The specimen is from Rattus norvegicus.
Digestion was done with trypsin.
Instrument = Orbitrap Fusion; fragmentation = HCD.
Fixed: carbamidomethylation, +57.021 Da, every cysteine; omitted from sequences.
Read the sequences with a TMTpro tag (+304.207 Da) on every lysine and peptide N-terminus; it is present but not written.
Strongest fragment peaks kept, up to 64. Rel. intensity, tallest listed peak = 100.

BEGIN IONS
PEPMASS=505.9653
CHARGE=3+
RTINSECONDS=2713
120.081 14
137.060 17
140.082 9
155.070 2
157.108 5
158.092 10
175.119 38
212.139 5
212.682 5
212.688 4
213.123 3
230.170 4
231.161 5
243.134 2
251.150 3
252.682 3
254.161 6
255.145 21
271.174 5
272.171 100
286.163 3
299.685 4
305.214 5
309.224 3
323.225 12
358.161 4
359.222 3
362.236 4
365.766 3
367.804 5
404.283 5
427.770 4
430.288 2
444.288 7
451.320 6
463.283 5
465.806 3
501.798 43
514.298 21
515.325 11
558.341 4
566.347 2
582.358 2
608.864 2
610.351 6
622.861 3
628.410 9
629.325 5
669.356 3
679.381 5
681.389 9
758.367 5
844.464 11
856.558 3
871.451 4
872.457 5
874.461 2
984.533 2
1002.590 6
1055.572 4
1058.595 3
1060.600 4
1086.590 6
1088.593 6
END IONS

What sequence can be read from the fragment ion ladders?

Precursor (3+) at m/z 505.9653: neutral mass 1514.874 Da.

Series: y; read from: C-terminus; start: water plus a proton (19.018):
y1 175.119: +156.101 = R
y2 272.171: +97.052 = P
y4 514.298: +242.127 = a gap consistent with E + L/I
y5 629.325: +115.027 = D
y6 758.367: +129.042 = E
y7 871.451: +113.084 = L/I
y8 984.533: +113.082 = L/I
y9 1055.572: +71.039 = A
What is left from the last y ion to MH+: 460.31 = R with the terminal +304.21

That gives RALLED[gap 242.127]PR; these steps do not settle the rest. Leu and Ile weigh the same, so both are written L.

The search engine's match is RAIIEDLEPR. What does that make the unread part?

Gap 242.127 -> LE (242.127)
The whole peptide comes to 1514.874 Da, against 1514.874 measured.

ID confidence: 99%
Fragment ions: 175.119 -> y1 +R; 272.171 -> y2 +P; 514.298 -> y4 +LE; 629.325 -> y5 +D; 758.367 -> y6 +E; 871.451 -> y7 +I; 984.533 -> y8 +I; 1055.572 -> y9 +A; 231.161 -> b1 2+ +R; 323.225 -> b3 2+ +AI; 444.288 -> b5 2+ +IE; 1002.590 -> b6 +D; 501.798 -> b6 2+; 558.341 -> b7 2+ +L; 622.861 -> b8 2+ +E; 157.108 -> y1-H2O; 158.092 -> y1-NH3; 254.161 -> y2-H2O; 255.145 -> y2-NH3; 515.325 -> b2-NH3; 628.410 -> b3-NH3; 243.134 -> int(IE); 358.161 -> int(IED); 305.214 -> cleaved tag